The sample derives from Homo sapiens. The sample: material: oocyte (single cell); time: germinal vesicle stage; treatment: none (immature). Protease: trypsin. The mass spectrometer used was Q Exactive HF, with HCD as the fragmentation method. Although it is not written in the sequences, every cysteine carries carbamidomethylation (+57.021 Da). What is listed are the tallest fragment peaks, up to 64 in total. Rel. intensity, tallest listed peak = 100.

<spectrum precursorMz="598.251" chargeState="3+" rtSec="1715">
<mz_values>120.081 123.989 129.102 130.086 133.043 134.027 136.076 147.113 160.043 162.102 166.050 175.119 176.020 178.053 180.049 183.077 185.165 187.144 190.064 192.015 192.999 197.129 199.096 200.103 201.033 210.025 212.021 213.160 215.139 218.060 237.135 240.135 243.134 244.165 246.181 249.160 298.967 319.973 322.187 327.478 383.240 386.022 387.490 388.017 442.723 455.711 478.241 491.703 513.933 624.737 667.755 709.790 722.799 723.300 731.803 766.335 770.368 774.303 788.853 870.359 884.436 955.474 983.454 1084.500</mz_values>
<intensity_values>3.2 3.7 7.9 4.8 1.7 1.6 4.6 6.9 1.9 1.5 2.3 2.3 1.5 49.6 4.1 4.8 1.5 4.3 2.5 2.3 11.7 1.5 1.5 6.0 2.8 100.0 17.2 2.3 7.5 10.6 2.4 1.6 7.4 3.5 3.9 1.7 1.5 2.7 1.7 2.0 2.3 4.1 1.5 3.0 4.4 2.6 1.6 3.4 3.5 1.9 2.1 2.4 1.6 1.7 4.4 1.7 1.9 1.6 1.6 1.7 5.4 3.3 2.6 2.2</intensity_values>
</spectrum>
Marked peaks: 147.113 y1 +K, 624.737 y12++, 731.803 y14++ +TI, 218.060 b2 +GC, 129.102 y1-H2O, 130.086 y1-NH3, 722.799 y14-H2O++, 723.300 y14-NH3++, 190.064 a2, 133.043 immonium C(cam)
Best candidate: GCITIIGGGDTATCCAK plus a calcium ion in place of two protons (+37.947 Da), site not determined
Match confidence: 40%
Other candidates: none in contention
Measured neutral mass: 1791.731 Da